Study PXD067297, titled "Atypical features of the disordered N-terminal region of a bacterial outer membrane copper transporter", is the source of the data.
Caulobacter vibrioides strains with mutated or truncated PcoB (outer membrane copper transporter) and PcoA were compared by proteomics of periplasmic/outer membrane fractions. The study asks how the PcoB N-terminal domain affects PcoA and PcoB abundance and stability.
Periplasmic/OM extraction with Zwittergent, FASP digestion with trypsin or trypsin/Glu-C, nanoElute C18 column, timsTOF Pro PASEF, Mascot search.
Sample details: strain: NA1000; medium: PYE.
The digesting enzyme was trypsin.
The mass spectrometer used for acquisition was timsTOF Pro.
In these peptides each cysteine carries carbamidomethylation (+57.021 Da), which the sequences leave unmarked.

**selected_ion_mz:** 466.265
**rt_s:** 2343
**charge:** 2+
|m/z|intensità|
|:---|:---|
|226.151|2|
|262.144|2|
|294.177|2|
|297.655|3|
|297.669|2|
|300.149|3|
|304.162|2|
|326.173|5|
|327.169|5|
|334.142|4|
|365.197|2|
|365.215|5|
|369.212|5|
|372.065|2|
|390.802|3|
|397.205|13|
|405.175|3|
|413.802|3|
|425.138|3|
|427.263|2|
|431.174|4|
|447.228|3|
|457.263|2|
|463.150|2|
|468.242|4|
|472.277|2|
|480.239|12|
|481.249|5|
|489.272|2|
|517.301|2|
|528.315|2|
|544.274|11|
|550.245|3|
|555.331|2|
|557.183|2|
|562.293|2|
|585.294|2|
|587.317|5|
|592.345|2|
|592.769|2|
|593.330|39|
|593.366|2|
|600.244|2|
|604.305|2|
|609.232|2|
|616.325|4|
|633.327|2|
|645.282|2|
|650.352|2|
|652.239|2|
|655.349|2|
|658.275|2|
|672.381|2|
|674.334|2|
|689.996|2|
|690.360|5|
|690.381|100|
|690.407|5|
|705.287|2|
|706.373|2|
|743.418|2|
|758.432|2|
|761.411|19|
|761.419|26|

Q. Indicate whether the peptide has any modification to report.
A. None to report.

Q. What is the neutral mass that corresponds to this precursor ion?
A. (m/z − 1.00728) × 2 = 930.515 Da.

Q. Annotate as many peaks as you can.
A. 690.381: y6 | 593.330: y5 | 761.419: y7 | 397.205: internal-APLD | 480.239: y4 | 544.274: internal-PLDAF | 365.215: y3 | 672.381: y6-H2O | 457.263: precursor-H2O²⁺ | 294.177: y2 | 743.418: y7-H2O

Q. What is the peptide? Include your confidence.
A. GLAPLDAFK
Confidence: 0.99